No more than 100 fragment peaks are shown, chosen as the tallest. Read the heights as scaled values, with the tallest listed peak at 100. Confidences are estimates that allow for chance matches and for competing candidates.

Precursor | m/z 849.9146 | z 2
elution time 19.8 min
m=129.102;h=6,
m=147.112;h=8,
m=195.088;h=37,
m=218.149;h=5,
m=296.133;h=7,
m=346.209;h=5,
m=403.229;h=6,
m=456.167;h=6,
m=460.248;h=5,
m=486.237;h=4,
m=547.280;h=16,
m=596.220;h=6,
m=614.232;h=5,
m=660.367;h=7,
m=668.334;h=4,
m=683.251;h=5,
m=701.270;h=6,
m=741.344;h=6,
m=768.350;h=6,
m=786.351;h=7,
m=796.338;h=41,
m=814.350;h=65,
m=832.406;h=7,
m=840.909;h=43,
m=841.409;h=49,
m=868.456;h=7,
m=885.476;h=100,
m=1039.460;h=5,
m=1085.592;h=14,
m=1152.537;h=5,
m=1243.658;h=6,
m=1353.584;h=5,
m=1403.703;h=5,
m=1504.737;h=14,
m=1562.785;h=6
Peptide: HGTC(cam)GTSIPQLSNQAK
ID confidence: near certain, 99%
Calculated mass: 1697.8155 Da; Precursor mass error: -0.5 ppm; Matched intensity: 95%; Bonds covered: 12 of 15; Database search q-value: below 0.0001; Protein's organism: Nezara viridula; Observed mass: 1697.815 Da; Residues whose order the peaks leave open: H1-G2, G5-T6, P9-Q10
Assigned peaks:
y1-18 129.10
y1 147.11
b2 195.09
y2 218.15
b3 296.13
y3 346.21
b4 456.17
y4 460.25
y5 547.28
b6-18 596.22
b6 614.23
y6 660.37
PQLSNQ internal 668.33
b7-18 683.25
b7 701.27
b14(2+) 741.34
b15-17(2+) 768.35
a8 786.35
b8-18 796.34
b8 814.35
precursor-18(2+) 840.91
precursor-17(2+) 841.41
y8-17 868.46
y8 885.48
b10 1039.46
y10 1085.59
b11 1152.54
y12 1243.66
y13 1403.70
y14 1504.74

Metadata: Organism of origin: Nezara viridula. Recorded for this sample: material: salivary glands; sex and stage: mature female; extract: soluble protein extract, trypsin digest. Enzymatic digestion was performed using trypsin. Acquisition was done on Q Exactive Plus.